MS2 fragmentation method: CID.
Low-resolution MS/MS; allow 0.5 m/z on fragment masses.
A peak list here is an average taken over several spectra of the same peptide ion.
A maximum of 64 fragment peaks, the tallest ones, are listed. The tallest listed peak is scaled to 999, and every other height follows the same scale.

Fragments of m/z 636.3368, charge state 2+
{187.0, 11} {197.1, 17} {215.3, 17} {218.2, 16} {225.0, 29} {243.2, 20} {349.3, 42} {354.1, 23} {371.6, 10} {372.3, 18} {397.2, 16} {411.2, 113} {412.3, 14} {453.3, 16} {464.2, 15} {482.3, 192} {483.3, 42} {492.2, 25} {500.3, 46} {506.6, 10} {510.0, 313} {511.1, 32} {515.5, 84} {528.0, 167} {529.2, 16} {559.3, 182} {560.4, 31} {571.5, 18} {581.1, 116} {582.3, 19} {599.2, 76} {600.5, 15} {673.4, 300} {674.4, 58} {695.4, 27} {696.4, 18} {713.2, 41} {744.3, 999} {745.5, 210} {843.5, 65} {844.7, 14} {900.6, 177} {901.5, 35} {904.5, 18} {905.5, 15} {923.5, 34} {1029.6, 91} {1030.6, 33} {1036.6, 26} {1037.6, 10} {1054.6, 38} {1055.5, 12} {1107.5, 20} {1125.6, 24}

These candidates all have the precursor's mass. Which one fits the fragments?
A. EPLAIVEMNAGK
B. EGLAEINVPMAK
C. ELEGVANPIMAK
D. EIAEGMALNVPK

C. b and y ions matched to peaks: 3 for A, 10 for B, 18 for C and 6 for D.

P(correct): 99%
What each peak is:
  349.3 y3
  559.3 y5
  673.4 y6
  744.3 y7
  843.5 y8
  900.6 y9
  1029.6 y10
  515.5 y10^2
  528.0 b5
  599.2 b6
  713.2 b7
  923.5 b9
  1054.6 b10
  225.0 b2-H2O
  354.1 b3-H2O
  411.2 b4-H2O
  510.0 b5-H2O
  581.1 b6-H2O
  695.4 b7-H2O
  1036.6 b10-H2O
  500.3 a5
  412.3 b4-H2O 13C
  511.1 b5-H2O 13C
  560.4 y5 13C
  674.4 y6 13C
  901.5 y9 13C
  1030.6 y10 13C
  1055.5 b10 13C